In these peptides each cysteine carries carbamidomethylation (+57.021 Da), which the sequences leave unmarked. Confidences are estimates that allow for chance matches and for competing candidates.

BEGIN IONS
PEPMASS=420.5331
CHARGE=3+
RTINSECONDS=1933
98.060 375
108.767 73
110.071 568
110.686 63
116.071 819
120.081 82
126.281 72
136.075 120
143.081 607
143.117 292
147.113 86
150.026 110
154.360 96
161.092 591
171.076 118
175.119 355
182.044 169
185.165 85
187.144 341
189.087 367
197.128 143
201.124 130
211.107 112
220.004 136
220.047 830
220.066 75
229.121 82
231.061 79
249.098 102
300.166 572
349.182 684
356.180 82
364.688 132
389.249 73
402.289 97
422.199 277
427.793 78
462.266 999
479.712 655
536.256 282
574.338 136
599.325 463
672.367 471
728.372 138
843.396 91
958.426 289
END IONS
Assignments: 175.119 -> y1+ +R, 349.182 -> y3+ +SS, 462.266 -> y4+ +L, 599.325 -> y5+ +H, 300.166 -> y5++, 728.372 -> y6+ +E, 364.688 -> y6++, 843.396 -> y7+ +D, 422.199 -> y7++, 958.426 -> y8+ +D, 479.712 -> y8++, 536.256 -> y9++ +L, 189.087 -> b2+ +ST, 171.076 -> b2-H2O+, 161.092 -> a2+, 201.124 -> internal LS, 231.061 -> internal DD, 110.071 -> immonium H
Leading candidate: STLDDEHLSSR (very strong, 99%)
Mods: none; Explained intensity: 54%; Cleavages seen: 8 of 10; Measured neutral mass: 1258.577 Da; Order taken from the database: S1-T2

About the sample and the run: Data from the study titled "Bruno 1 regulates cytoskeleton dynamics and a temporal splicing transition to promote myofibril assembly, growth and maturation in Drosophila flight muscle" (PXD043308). Material from Drosophila melanogaster was analysed. Sample conditions: material: flight muscle. Proteins were digested with trypsin. Fragmentation by HCD; spectra measured on Q Exactive HF.